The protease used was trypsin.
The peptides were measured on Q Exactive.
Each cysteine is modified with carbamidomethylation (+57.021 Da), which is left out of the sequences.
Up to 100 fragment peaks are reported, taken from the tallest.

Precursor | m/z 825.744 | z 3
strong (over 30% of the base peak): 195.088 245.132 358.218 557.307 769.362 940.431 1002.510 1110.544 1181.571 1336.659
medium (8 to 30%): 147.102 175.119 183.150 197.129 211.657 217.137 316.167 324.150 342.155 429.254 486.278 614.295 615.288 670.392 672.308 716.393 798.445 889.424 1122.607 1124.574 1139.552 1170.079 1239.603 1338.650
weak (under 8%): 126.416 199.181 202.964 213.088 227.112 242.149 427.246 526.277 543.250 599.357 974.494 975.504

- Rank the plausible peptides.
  {"HGFLAFSEIHPDYYQIPVADR": 0.99}

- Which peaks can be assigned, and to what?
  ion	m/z
y1	175.12
b2	195.09
b3-H2O	324.15
b3	342.16
b5	526.28
y5	557.31
y6	670.39
y7	798.45
b8	889.42
b9	1002.51
y9	1124.57
b10	1139.55
y10	1239.60
y11	1336.66

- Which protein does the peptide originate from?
  Ribonuclease E (rne, Q57DJ7), residues 66 to 86.

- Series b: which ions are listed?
  b2, b3, b5, b8, b9 and b10.

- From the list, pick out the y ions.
  y1, y5, y6, y7, y9, y10 and y11.

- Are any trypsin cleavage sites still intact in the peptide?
  The peptide contains none.